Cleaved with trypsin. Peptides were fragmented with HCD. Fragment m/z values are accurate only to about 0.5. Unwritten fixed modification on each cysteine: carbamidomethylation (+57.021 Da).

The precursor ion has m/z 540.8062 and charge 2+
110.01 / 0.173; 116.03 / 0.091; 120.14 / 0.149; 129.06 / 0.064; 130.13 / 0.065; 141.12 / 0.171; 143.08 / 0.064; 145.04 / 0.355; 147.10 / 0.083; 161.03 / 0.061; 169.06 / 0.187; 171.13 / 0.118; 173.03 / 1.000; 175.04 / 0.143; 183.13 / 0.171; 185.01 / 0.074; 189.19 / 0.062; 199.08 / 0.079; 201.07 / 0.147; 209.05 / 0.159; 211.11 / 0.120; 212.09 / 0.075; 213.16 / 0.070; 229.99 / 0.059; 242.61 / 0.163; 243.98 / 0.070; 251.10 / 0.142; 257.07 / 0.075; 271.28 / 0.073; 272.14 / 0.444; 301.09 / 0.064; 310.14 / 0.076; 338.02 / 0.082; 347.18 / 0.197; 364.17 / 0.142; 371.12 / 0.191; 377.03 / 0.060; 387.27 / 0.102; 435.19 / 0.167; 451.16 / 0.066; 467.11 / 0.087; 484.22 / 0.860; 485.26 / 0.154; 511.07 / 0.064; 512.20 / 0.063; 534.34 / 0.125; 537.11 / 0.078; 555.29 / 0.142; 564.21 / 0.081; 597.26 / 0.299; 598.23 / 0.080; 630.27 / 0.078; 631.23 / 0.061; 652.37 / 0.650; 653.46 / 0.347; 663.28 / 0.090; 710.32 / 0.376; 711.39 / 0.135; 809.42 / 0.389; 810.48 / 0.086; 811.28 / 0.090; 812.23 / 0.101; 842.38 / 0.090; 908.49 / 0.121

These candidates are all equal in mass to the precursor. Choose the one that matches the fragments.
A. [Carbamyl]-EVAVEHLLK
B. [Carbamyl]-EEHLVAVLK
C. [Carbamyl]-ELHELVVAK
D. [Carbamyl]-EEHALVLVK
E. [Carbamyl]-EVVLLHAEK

E, [Carbamyl]-EVVLLHAEK. Matching the b and y ions to the spectrum gives 5 for A, 3 for B, 4 for C, 4 for D and 11 for E.

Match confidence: 90%
Interpreted peaks:
110.01,immonium H
129.06,y1-H2O
130.13,y1-NH3
145.04,a1
147.10,y1
173.03,b1
242.61,y4²⁺
243.98,a2
272.14,b2
347.18,y3
371.12,b3
484.22,y4
485.26,y4 iso1
597.26,y5 or b5
710.32,y6
711.39,y6 iso1
809.42,y7
810.48,y7 iso1
908.49,y8